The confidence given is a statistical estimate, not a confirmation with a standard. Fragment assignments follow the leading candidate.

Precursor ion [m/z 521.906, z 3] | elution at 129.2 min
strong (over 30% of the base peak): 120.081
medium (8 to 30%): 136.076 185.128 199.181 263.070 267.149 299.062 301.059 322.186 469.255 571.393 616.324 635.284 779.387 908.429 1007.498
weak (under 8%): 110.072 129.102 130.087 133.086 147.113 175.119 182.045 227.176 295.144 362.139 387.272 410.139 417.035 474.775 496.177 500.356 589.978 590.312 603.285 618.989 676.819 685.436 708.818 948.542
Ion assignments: 185.13 y1, 322.19 y2, 469.26 y3, 616.32 y4, 779.39 y5, 908.43 y6, 1007.50 y7, 635.28 y9^2, 708.82 y10^2, 295.14 b2, 603.29 y9-CH4SO^2, 676.82 y10-CH4SO^2, 267.15 a2, 263.07 internal DM(ox), 362.14 internal DM(ox)V, 410.14 internal FDM(ox), 110.07 imm. H, 120.08 imm. F, 136.08 imm. Y
Proposed peptide: FFDM(ox)VEYFFHR(+10)
Reliability: confident, 99%
Mods: oxidation on M4 and a heavy SILAC label on R11; Calculated mass: 1562.6892 Da; Bond coverage: 9 of 10; From protein: Glutamate dehydrogenase, mitochondrial (Gdh, P54385); Location: 57-67; Species: Drosophila melanogaster; Order not shown by the fragments: D3-M4

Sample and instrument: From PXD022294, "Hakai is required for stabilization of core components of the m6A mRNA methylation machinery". The origin of the sample is Drosophila melanogaster. Sample conditions: strain: S2R+; material: cells; silac mix: Hakai knockdown (heavy) vs lacZ control knockdown (light), forward. Digestion of the proteins employed trypsin. Acquisition details: instrument Q Exactive Plus, fragmentation HCD.